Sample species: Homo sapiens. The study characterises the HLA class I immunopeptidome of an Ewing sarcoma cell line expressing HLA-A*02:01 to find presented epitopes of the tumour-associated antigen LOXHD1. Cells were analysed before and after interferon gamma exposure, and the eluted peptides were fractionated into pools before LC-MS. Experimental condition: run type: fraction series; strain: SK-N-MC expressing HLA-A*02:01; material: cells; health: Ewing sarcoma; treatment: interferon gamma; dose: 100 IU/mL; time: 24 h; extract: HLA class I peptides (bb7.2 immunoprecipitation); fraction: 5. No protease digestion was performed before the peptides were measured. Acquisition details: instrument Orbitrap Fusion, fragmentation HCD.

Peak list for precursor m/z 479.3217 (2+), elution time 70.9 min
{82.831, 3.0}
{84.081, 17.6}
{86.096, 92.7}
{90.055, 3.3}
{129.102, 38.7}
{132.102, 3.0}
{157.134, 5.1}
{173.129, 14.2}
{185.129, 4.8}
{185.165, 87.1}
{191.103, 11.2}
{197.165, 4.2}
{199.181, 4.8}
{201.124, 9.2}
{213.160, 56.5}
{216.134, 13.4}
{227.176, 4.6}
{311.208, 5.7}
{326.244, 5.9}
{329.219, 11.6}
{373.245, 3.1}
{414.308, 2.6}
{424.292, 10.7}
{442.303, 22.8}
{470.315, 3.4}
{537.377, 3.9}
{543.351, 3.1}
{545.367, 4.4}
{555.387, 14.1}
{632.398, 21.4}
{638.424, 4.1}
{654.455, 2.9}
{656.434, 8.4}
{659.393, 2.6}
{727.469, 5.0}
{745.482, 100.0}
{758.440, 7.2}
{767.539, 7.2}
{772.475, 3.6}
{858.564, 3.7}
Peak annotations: 90.055 [y1], 191.103 [y2], 545.367 [y5], 632.398 [y6], 745.482 [y7], 373.245 [y7++], 858.564 [y8], 213.160 [b2], 326.244 [b3], 654.455 [b6], 767.539 [b7], 727.469 [y7-H2O], 185.165 [a2], 470.315 [prec-H2O++], 173.129 [int. LS-CO], 199.181 [int. IL-CO], 201.124 [int. LS], 216.134 [int. SK], 227.176 [int. IL], 311.208 [int. LSK-H2O], 329.219 [int. LSK], 442.303 [int. ILSK], 84.081 [immonium K-NH3], 86.096 [immonium L/I]
Putative peptide: VILSKILTA
Match confidence: 99%
Could also be: nothing close
Modified residues: none
Chemical formula: C45H84N10O12
Protein: Rapamycin-insensitive companion of mTOR (RICTOR, Q6R327)
Position in protein: 715-723
Neutral mass: 956.629 Da
Order not shown by the fragments: K5-I6